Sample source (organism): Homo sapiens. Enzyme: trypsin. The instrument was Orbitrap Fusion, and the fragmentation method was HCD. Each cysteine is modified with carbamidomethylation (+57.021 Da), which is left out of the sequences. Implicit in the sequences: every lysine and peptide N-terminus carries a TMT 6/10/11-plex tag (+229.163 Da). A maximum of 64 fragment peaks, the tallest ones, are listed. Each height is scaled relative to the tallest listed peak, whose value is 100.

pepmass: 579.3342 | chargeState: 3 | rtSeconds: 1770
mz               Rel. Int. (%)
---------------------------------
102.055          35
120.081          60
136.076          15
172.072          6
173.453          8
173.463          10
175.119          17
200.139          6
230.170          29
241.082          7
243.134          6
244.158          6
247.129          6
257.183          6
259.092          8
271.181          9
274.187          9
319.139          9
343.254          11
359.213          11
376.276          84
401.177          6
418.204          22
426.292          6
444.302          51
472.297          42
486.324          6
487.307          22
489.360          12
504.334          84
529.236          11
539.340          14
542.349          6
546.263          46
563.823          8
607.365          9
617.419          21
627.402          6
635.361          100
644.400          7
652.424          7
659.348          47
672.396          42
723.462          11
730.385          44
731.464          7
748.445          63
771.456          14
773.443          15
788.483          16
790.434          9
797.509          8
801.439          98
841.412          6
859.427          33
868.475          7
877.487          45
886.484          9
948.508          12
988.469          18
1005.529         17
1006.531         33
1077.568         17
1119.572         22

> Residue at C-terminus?
Lysine [K].

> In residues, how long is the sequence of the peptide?
Residues: 11.

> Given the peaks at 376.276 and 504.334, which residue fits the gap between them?
A difference of 128.058 is observed; it matches glutamine (Q), residue mass 128.059.

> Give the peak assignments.
376.276 y1 +K | 504.334 y2 +Q | 617.419 y3 +L | 731.464 y4 +N | 788.483 y5 +G | 343.254 b1 +L | 444.302 b2 +T | 672.396 b4 +PM | 801.439 b5 +E | 948.508 b6 +F | 1005.529 b7 +G | 1119.572 b8 +N | 486.324 y2-H2O | 487.307 y2-NH3 | 244.158 y2-NH3++ | 771.456 y5-NH3 | 426.292 b2-H2O | 644.400 a4 | 773.443 a5 | 319.139 internal FGN | 102.055 Imm-E | 120.081 Imm-F | 230.170 intact tag

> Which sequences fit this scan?
LTPMEFGNLQK
Reliability: very strong

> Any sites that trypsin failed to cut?
None.